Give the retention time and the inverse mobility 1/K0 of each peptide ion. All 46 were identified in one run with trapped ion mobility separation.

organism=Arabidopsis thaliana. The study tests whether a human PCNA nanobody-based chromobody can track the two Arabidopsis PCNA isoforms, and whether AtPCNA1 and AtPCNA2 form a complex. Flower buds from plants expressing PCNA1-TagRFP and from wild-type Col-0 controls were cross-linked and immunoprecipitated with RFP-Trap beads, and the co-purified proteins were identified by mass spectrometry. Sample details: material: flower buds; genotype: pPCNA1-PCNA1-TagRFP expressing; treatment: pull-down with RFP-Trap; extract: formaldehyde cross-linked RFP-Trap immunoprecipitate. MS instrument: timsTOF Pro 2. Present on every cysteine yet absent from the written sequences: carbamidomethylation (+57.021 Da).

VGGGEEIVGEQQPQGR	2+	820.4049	17.1	1.043
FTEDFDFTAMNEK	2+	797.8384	53.2	1.033
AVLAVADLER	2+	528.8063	43.5	0.868
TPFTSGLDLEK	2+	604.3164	43.9	0.946
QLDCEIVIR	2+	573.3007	38.5	0.906
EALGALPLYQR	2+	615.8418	48.6	0.937
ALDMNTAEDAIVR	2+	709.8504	43.6	0.997
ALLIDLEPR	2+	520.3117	58.5	0.860
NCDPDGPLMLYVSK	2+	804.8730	52.5	1.036
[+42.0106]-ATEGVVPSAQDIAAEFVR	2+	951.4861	75.4	1.126
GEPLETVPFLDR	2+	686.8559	62.5	0.948
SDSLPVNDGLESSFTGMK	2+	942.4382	54.5	1.135
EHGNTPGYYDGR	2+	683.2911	13.1	0.936
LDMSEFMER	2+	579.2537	50.1	0.888
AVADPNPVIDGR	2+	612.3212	22.7	0.895
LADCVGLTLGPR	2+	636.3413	44.6	0.925
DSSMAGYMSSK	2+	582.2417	19.2	0.874
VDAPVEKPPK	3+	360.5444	13.0	0.764
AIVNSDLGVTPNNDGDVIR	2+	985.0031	44.8	1.136
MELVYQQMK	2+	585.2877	34.4	0.910
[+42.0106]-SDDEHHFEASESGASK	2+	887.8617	12.6	1.073
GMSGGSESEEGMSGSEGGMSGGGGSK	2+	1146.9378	13.8	1.180
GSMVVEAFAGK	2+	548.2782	39.5	0.871
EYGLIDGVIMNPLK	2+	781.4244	71.4	1.054
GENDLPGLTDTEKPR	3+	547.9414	25.7	0.859
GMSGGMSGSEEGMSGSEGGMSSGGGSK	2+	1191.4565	17.3	1.215
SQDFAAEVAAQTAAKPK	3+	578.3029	31.2	0.903
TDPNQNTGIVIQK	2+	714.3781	20.6	0.969
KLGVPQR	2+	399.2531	14.0	0.779
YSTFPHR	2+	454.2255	14.6	0.805
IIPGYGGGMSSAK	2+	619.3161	24.8	0.935
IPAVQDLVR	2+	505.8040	44.4	0.842
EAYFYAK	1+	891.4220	21.8	1.206
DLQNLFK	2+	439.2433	44.5	0.807
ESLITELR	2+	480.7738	40.4	0.837
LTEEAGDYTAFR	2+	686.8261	29.2	0.959
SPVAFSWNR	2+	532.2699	40.1	0.846
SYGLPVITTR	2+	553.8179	45.7	0.890
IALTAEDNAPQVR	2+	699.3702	28.3	1.002
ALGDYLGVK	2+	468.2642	38.7	0.819
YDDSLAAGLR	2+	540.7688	29.6	0.864
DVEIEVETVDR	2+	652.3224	35.5	0.942
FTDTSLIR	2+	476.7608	30.1	0.819
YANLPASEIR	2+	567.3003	26.9	0.868
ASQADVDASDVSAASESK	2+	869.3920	15.2	1.075
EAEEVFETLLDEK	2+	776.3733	66.9	1.031